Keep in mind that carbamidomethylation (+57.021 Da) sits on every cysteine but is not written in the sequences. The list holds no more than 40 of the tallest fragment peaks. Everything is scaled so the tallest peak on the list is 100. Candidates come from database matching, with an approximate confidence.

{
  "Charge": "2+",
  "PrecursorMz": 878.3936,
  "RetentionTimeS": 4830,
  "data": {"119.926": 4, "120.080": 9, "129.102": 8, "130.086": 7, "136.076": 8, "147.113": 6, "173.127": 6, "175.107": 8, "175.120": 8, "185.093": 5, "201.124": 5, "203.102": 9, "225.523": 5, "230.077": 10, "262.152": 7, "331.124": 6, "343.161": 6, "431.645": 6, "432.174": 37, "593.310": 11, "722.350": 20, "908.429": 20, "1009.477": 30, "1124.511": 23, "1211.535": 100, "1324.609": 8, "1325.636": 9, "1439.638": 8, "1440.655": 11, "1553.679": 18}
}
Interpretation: TTNDISDTWESMISR - secure
Modifications: none
Formula: C72H114N20O29S
Mass error: -3.1 ppm
Bonds covered: 11 of 14
Source protein: Alpha-galactosidase (LOC101249542, A0A3Q7FZP1)
Organism: Solanum lycopersicum
Peak labels:
- 175.120: y1
- 262.152: y2
- 593.310: y5
- 722.350: y6
- 908.429: y7
- 1009.477: y8
- 1124.511: y9
- 1211.535: y10
- 1324.609: y11
- 1439.638: y12
- 1553.679: y13
- 203.102: b2
- 432.174: b4
- 185.093: b2-H2O
- 175.107: a2
- 173.127: int(IS-CO)
- 201.124: int(IS)
- 230.077: int(ND)
- 331.124: int(TND)
- 343.161: int(NDI)

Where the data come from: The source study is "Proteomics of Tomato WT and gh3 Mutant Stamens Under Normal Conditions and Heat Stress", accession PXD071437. The biological source of the sample is Solanum lycopersicum. Recorded for this sample: strain: Micro-Tom; material: stamens from 10 mm floral buds. The sample was digested using trypsin. Spectra were acquired on Q Exactive.